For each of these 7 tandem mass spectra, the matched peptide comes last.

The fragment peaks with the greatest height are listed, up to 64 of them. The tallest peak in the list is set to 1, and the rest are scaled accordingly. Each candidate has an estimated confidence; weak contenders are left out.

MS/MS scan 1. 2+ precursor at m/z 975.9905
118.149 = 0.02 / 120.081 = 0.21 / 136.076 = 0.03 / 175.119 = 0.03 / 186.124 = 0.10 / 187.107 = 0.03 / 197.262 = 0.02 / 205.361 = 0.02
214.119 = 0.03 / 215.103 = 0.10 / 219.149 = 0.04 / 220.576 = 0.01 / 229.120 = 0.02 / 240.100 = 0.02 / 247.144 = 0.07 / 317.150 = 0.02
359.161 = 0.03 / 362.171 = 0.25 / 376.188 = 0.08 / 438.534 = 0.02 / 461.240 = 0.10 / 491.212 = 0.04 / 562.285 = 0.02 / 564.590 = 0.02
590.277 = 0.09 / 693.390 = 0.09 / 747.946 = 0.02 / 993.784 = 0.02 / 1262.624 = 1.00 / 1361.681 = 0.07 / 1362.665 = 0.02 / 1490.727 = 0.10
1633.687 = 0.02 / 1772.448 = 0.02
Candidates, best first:
* DVFVEVPEEVDLEYLR [very likely, 90%]
Explained peaks: 120.081 -> immonium F; 136.076 -> immonium Y; 175.119 -> y1; 187.107 -> a2; 215.103 -> b2; 219.149 -> int(VF-CO); 229.120 -> int(VE); 247.144 -> int(VF); 362.171 -> b3; 376.188 -> int(FVE); 461.240 -> b4; 562.285 -> a5; 590.277 -> b5; 693.390 -> y5; 1262.624 -> y10; 1361.681 -> y11; 1490.727 -> y12

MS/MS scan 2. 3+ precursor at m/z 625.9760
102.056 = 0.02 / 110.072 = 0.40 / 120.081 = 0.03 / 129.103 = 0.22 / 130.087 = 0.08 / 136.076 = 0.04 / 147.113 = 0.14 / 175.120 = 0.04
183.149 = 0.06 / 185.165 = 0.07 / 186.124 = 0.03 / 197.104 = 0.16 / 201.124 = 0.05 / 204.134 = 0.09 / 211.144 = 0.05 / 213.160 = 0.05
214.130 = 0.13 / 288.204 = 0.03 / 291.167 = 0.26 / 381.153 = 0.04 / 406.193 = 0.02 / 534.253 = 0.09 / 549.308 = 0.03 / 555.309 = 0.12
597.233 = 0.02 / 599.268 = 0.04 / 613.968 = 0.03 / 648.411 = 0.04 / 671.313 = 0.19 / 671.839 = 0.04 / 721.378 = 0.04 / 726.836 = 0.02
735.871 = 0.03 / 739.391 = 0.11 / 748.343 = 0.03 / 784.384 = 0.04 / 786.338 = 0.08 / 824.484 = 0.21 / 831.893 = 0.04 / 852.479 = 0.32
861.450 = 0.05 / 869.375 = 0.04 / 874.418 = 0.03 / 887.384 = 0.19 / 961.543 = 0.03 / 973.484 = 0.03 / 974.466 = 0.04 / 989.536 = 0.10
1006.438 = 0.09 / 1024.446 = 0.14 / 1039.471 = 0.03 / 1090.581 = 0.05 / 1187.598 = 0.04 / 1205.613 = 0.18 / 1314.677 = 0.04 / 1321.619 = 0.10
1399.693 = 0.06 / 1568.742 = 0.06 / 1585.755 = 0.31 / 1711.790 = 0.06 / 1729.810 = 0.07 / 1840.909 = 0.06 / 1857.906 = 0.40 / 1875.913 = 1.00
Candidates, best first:
* GRPIMPSLHTDHGADSGK [near certain, 99%]
Explained peaks: 110.072 -> immonium H; 129.103 -> y1-H2O; 130.087 -> y1-NH3; 147.113 -> y1; 183.149 -> int(PI-CO); 186.124 -> y2-H2O; 197.104 -> b2-NH3; 201.124 -> int(SL); 204.134 -> y2; 211.144 -> int(PI); 214.130 -> b2; 291.167 -> y3; 381.153 -> int(DHGA); 406.193 -> y4; 534.253 -> y6; 555.309 -> b5; 671.313 -> y7; 671.839 -> b12 2+; 721.378 -> b7-H2O; 726.836 -> y14 2+; 735.871 -> b14 2+; 739.391 -> b7; 784.384 -> b15-H2O 2+; 786.338 -> y8; 824.484 -> a8; 831.893 -> y16 2+; 852.479 -> b8; 869.375 -> y9-H2O; 887.384 -> y9; 961.543 -> a9; 989.536 -> b9; 1006.438 -> y10-H2O; 1024.446 -> y10; 1090.581 -> b10; 1187.598 -> b11-H2O; 1205.613 -> b11; 1321.619 -> y13; 1399.693 -> b13; 1568.742 -> b15-NH3; 1585.755 -> b15; 1711.790 -> b17-H2O; 1729.810 -> b17; 1875.913 -> precursor

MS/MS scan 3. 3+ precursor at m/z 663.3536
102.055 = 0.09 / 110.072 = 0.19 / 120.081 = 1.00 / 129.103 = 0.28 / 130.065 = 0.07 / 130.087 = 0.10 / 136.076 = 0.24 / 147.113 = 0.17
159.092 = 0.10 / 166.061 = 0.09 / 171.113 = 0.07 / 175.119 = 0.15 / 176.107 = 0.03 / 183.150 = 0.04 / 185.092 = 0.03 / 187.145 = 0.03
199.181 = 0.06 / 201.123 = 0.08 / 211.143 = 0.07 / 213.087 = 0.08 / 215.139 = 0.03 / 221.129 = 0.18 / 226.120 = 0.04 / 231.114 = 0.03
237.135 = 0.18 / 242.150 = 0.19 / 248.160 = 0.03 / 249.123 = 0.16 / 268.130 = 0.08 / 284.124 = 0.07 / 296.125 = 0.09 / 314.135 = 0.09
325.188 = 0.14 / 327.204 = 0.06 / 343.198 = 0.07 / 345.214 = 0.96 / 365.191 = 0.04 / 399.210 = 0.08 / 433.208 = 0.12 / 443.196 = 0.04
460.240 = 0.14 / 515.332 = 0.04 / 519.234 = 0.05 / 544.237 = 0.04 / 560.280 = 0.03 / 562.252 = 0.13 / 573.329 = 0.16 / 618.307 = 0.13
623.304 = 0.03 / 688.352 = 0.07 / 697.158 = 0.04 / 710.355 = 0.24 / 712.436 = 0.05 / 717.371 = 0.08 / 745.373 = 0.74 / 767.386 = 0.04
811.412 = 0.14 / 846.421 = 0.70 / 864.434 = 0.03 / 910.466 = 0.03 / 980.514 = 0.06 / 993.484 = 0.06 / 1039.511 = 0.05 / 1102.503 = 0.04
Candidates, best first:
* LQTIPDAPIEVTPVDSHR [very likely, 90%]
Explained peaks: 102.055 -> immonium E; 110.072 -> immonium H; 175.119 -> y1; 242.150 -> b2; 325.188 -> b3-H2O; 343.198 -> b3; 399.210 -> y3; 710.355 -> y6; 811.412 -> y7; 910.466 -> y8; 1039.511 -> y9

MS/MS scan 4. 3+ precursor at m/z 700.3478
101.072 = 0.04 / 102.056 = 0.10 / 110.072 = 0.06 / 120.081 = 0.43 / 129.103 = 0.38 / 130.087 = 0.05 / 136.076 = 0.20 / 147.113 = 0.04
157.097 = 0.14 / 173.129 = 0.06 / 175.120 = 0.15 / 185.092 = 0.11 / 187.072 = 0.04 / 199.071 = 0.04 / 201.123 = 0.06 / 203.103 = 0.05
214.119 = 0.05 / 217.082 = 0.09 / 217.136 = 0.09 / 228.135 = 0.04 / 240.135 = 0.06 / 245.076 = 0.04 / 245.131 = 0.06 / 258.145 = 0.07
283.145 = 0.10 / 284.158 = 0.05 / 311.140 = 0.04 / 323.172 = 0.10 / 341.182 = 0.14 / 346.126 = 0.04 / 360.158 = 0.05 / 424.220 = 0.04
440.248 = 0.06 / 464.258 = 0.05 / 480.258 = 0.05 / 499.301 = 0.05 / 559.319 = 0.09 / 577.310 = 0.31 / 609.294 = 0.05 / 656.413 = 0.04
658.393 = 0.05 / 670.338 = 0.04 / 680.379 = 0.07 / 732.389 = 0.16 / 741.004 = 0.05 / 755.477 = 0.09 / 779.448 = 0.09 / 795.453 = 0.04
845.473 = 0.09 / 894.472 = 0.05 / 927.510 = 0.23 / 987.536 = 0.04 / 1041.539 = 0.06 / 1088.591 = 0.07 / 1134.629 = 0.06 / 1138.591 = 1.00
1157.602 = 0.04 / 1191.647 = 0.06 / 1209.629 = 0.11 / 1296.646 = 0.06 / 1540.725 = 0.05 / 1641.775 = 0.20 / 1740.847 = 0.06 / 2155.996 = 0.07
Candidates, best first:
* GVTTVTDESAPFDVETFKR [near certain, 99%]
Explained peaks: 102.056 -> immonium E; 120.081 -> immonium F; 129.103 -> a2; 157.097 -> b2; 173.129 -> int(VT-CO); 175.120 -> y1; 185.092 -> int(TT-H2O); 199.071 -> int(TD-H2O); 201.123 -> int(VT); 203.103 -> int(TT); 217.082 -> int(TD); 240.135 -> b3-H2O; 245.076 -> int(DE); 245.131 -> int(PF); 258.145 -> b3; 341.182 -> b4-H2O; 346.126 -> int(TDE); 360.158 -> int(PFD); 440.248 -> b5-H2O; 680.379 -> y5; 779.448 -> y6; 894.472 -> y7; 1041.539 -> y8; 1138.591 -> y9; 1209.629 -> y10; 1296.646 -> y11; 1540.725 -> y13; 1641.775 -> y14; 1740.847 -> y15

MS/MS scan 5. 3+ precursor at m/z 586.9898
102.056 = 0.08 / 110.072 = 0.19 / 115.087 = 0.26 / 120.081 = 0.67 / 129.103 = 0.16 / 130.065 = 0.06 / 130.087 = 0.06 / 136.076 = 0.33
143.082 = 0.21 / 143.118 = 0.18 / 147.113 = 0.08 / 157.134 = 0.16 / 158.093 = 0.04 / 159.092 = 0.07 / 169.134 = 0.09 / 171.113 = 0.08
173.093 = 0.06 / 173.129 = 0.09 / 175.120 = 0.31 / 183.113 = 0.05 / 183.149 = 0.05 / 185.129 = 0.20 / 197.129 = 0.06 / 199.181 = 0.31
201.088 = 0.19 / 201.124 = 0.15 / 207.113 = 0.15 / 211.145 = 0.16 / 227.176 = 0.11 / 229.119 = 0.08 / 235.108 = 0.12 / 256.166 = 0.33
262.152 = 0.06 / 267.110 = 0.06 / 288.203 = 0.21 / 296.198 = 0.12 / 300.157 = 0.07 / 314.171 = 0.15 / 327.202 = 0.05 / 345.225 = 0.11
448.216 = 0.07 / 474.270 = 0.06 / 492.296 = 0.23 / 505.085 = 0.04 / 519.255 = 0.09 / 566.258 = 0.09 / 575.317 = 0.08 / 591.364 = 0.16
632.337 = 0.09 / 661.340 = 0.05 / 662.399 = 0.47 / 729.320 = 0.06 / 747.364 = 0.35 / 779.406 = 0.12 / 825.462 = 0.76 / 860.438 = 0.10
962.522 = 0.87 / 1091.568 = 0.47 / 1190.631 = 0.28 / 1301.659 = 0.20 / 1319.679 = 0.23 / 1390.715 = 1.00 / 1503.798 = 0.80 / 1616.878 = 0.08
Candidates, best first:
* AAILAEVEHYAVFGLR [near certain, 99%]
Explained peaks: 102.056 -> immonium E; 110.072 -> immonium H; 115.087 -> a2; 120.081 -> immonium F; 136.076 -> immonium Y; 143.082 -> b2; 143.118 -> int(AV-CO); 157.134 -> int(AI-CO); 158.093 -> y1-NH3; 171.113 -> int(AV); 173.093 -> int(AE-CO); 175.120 -> y1; 185.129 -> int(AI); 199.181 -> int(IL-CO); 201.088 -> int(AE); 201.124 -> int(EV-CO); 207.113 -> int(YA-CO); 227.176 -> int(IL); 229.119 -> int(EV); 235.108 -> int(YA); 256.166 -> b3; 267.110 -> int(EH); 288.203 -> y2; 300.157 -> int(AEV); 314.171 -> int(LAE); 345.225 -> y3; 492.296 -> y4; 591.364 -> y5; 662.399 -> y6; 825.462 -> y7; 962.522 -> y8; 1091.568 -> y9; 1190.631 -> y10; 1301.659 -> y11-H2O; 1319.679 -> y11; 1390.715 -> y12; 1503.798 -> y13; 1616.878 -> y14

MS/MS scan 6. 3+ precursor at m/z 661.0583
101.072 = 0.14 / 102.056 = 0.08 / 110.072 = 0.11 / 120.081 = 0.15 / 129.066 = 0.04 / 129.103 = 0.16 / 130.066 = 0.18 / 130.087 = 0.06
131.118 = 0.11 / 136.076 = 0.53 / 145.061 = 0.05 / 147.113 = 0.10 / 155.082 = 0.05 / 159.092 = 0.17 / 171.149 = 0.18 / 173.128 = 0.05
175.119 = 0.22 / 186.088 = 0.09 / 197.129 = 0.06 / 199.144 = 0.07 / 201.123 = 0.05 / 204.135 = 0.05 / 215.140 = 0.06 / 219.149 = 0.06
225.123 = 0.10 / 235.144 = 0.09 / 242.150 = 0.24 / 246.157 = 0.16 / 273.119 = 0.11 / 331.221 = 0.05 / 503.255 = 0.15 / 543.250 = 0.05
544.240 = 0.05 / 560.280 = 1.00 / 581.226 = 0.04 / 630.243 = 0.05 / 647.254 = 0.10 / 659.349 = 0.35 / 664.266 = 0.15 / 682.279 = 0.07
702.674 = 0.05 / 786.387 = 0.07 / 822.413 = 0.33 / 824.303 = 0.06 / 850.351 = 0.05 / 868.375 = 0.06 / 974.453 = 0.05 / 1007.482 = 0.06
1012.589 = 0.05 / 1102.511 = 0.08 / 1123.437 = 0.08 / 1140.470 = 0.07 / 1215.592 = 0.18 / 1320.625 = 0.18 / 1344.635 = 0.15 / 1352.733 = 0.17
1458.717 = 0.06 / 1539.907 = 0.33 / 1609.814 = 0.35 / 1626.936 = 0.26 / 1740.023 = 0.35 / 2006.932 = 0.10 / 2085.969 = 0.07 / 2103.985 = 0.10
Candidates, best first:
* LQLSPIQPKRPAATYLGK [very likely, 90%]
Explained peaks: 101.072 -> immonium Q; 129.103 -> y1-H2O; 130.087 -> y1-NH3; 136.076 -> immonium Y; 147.113 -> y1; 204.135 -> y2; 225.123 -> b2-NH3; 242.150 -> b2; 1539.907 -> y14; 1626.936 -> y15; 1740.023 -> y16

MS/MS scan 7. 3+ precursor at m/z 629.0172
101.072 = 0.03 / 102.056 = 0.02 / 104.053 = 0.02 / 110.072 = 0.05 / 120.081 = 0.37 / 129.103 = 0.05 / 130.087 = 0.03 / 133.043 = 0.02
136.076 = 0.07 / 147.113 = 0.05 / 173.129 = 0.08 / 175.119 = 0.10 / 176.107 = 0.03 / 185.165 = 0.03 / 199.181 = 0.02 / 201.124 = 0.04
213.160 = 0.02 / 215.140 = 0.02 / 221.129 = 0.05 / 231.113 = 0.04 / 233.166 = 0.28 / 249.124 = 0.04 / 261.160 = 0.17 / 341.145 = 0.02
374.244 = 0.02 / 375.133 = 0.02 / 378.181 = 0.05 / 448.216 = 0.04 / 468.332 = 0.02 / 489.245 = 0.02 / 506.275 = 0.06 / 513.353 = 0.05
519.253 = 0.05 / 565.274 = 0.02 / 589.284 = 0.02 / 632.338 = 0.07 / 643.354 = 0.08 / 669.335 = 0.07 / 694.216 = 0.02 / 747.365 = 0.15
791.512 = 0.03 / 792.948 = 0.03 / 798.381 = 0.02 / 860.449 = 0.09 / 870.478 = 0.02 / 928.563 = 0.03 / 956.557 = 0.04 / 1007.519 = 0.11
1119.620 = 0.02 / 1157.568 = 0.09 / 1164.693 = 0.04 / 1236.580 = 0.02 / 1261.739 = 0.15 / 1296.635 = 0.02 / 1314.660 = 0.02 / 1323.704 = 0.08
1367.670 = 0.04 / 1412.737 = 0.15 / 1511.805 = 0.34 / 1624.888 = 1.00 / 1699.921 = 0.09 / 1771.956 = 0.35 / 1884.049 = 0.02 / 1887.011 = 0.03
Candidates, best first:
* IFLVVRPYVEYPYAR [near certain, 99%]
Explained peaks: 102.056 -> immonium E; 120.081 -> immonium F; 136.076 -> immonium Y; 175.119 -> y1; 185.165 -> int(LV-CO); 213.160 -> int(LV); 233.166 -> a2; 261.160 -> b2; 374.244 -> b3; 468.332 -> int(LVVR); 489.245 -> y4-NH3; 506.275 -> y4; 669.335 -> y5; 798.381 -> y6; 1157.568 -> y9; 1296.635 -> y10-NH3; 1412.737 -> y11; 1511.805 -> y12; 1624.888 -> y13; 1771.956 -> y14

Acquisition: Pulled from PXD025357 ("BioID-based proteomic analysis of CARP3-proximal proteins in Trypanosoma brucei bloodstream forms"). Source organism: Trypanosoma brucei. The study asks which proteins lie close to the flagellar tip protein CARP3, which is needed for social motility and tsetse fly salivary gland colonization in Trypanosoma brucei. Proteins were cut into peptides with trypsin. Instrument | Q Exactive. Multiply charged fragments may be listed at their singly charged m/z, since the data were charge-deconvoluted.